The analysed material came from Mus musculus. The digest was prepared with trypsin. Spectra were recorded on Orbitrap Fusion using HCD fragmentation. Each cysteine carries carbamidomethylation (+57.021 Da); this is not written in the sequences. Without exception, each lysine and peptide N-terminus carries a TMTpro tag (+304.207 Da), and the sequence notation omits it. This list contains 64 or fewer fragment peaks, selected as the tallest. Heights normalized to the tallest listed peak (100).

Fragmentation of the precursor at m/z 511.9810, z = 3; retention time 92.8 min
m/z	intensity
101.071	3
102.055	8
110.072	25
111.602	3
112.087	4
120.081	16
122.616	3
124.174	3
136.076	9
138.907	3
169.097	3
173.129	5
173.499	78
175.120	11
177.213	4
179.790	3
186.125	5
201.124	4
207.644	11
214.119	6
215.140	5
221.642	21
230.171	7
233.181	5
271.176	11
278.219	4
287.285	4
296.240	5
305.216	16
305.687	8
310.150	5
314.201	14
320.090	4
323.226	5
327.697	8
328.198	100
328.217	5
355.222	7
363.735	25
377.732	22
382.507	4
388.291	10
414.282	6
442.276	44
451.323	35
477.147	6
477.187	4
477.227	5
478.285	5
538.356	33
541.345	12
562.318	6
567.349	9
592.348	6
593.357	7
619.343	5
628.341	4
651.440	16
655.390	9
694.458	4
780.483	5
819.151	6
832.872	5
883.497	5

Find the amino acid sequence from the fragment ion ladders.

Precursor at m/z 511.9810 and 3+, hence neutral mass 1532.921 Da.

y series, reading in from the C-terminus, initial value water plus a proton (19.018):
y1 451.323: +432.305 = K(+304.21)
y2 538.356: +87.033 = S
y3 651.440: +113.084 = L/I
y4 780.483: +129.043 = E
From the final y ion to the full peptide (MH+): 753.45 = a gap of unknown composition

From the N-terminus, the b series, with one proton (1.007) as its origin:
b1 442.276: +441.269 = H with the terminal +304.21
b2 541.345: +99.069 = V
b3 655.390: +114.045 = N
b5 883.497: +228.107 = a gap consistent with D + L/I, or E + V, or M + P
Step from the last b ion to MH+ less water: 632.42 = a gap of unknown composition

Across the two ladders, b 655.390 to the complement of y 780.483: 99.06 = V

HVNVELSK matches; calculated mass 1532.917 Da. These steps cannot tell L from I.

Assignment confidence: 0.99
Identified fragments: 328.198 -> b3 2+ | 442.276 -> b1 | 451.323 -> y1 | 538.356 -> y2 | 110.072 -> H immonium | 377.732 -> b4 2+ | 221.642 -> b1 2+ | 305.216 -> whole tag | 651.440 -> y3 | 541.345 -> b2 | 271.176 -> b2 2+ | 655.390 -> b3 | 102.055 -> E immonium | 214.119 -> internal VN | 414.282 -> a1 | 780.483 -> y4 | 173.129 -> internal LS-CO | 883.497 -> b5 | 186.125 -> internal VN-CO | 201.124 -> internal LS